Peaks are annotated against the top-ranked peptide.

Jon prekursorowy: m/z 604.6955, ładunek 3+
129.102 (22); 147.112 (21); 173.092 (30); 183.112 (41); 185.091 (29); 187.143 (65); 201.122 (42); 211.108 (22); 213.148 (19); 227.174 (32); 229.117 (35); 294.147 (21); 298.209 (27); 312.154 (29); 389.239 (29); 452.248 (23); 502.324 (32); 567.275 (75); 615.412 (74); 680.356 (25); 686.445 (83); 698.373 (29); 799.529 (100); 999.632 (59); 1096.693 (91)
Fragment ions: {"799.529": "y7", "1096.693": "y10", "686.445": "y6", "615.412": "y5", "999.632": "y9", "201.122": "a2", "229.117": "b2", "502.324": "y4", "227.174": "internal LL", "173.092": "internal TA", "312.154": "b3-H2O", "389.239": "y3", "698.373": "b7-H2O", "185.091": "internal PS", "211.108": "b2-H2O", "129.102": "y1-H2O", "147.112": "y1"}
Peptide: EVTATTLPSLLALLLEK
Estimated probability: 0.99
PTMs: none
Chemical formula: C83H146N18O26
Precursor mass error: -0.5 ppm
Cleavages seen: 9 of 16
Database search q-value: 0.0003
Measured neutral mass: 1811.065 Da
Order taken from the database: E1-V2, T3-L7, S9-L10, L15-E16

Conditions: This one is from Saccharomyces cerevisiae. Yeast grown in YPD to mid-log phase and lysed by cryogrinding with NEM. Lysate was native or urea-denatured, then pulled down with OtUBD or control resin and eluted with glycine pH 2.5. Proteins were MMTS-alkylated, trypsin-digested and analysed by LC-MS/MS on a Q Exactive. The sample: material: whole cell lysate, affinity pulldown eluate; medium: YPD; time: mid-exponential phase. The protease used was trypsin. Instrument for these spectra: Q Exactive.